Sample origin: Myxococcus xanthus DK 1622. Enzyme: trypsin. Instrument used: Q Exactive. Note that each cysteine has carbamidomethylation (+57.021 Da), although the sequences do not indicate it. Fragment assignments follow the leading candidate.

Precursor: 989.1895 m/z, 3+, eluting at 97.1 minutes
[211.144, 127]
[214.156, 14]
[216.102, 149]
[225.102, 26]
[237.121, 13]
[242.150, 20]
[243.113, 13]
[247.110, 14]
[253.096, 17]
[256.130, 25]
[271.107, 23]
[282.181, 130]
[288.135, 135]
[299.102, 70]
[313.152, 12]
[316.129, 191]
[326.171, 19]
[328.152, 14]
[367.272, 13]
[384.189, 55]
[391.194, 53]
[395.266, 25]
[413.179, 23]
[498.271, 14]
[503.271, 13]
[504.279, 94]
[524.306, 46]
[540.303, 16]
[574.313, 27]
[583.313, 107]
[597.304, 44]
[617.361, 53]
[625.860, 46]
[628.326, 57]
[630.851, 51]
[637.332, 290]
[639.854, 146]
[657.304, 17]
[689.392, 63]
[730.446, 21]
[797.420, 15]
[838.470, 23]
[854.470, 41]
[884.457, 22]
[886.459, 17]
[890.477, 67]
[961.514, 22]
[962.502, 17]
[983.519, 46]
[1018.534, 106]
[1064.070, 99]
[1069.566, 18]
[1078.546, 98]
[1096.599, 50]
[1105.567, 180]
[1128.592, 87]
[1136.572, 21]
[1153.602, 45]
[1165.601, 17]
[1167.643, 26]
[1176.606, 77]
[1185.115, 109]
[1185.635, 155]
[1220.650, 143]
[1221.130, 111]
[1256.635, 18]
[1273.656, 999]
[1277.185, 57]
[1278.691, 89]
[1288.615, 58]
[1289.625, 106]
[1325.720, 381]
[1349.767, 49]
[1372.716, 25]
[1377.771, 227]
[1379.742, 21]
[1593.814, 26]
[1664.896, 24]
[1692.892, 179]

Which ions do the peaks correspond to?
mz,ion
211.14,int PL
256.13,int PAS
282.18,int PLA
288.14,a2
313.15,int PASG
316.13,b2
328.15,int PET
384.19,int PASGA
391.19,y3
395.27,int PLAL
413.18,b3
504.28,y4
524.31,int PLALE
540.30,int PETLV
597.30,b5
617.36,y5
628.33,y12-H2O²⁺
637.33,y12²⁺
730.45,y6
797.42,b14²⁺
890.48,y7
961.51,y8
983.52,precursor-NH3³⁺
1018.53,y9
1064.07,y20²⁺
1105.57,y10
1128.59,y21²⁺
1136.57,b10-NH3
1153.60,b10
1176.61,y11
1185.12,y22²⁺
1220.65,y23²⁺
1256.64,y12-NH3
1273.66,y12
1277.19,y24²⁺
1325.72,y25²⁺
1372.72,y13
1593.81,b14
1664.90,a15
1692.89,b15

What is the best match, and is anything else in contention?
1) WEPLALEGTRPETLVPASGACLILSER: secure, 99%

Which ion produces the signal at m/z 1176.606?
The identity of the m/z 1176.606 peak is y11: the last 11 residues (ASGACLILSER), charge 1+.